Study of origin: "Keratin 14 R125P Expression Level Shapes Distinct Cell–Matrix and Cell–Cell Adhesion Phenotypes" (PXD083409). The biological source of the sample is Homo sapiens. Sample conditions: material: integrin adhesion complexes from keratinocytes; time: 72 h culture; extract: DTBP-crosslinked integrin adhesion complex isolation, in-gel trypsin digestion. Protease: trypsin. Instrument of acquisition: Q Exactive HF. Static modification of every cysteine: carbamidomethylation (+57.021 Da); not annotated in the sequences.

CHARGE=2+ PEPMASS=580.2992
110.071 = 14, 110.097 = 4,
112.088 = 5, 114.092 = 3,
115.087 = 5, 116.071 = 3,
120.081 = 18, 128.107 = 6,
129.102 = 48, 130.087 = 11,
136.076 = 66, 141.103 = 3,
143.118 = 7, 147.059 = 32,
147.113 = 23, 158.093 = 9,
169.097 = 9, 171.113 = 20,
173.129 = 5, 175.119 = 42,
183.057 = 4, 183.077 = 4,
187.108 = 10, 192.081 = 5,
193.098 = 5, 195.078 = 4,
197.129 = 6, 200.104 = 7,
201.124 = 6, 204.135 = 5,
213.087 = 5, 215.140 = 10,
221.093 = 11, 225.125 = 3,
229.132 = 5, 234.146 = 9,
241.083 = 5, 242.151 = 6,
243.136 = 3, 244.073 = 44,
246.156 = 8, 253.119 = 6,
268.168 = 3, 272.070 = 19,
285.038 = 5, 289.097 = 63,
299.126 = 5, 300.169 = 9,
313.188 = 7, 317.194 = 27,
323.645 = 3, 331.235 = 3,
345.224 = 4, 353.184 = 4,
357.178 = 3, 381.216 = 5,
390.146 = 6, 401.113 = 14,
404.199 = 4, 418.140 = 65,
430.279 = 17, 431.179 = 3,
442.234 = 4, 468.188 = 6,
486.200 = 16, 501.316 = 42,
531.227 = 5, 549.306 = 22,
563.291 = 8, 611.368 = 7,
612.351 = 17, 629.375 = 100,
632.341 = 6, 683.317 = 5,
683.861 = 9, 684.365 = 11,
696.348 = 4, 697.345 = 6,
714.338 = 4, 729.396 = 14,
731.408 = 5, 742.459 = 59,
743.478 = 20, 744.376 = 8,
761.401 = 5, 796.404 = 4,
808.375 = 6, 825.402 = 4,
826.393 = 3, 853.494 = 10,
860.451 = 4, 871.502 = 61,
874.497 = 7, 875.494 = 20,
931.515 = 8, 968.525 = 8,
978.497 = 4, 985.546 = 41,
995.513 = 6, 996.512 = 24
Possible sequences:
* (carb)-MNEIQAIAAR 80%
Precursor neutral mass: 1158.584 Da
What each peak is:
y_1 175.119
y_2 246.156
y_3 317.194
y_4 430.279
y_5 501.316
y_6 629.375
y_7 742.459
y_8 871.502
y_9 985.546
b_2 289.097
b_3 418.140
b_4 531.227
y_1-NH3 158.093
y_2-NH3 229.132
y_3-NH3 300.169
y_6-NH3 612.351
y_8-H2O 853.494
y_9-NH3 968.525
b_2-NH3 272.070
b_3-NH3 401.113
b_7-H2O 825.402
a_1 147.059
a_3 390.146
int(QA) 200.104
int(EI-CO) 215.140
int(EI-H2O) 225.125
int(IQ) 242.151
int(EI) 243.136
int(IQA) 313.188
int(NEI) 357.178
int(EIQA) 442.234
immonium R-NH3 112.088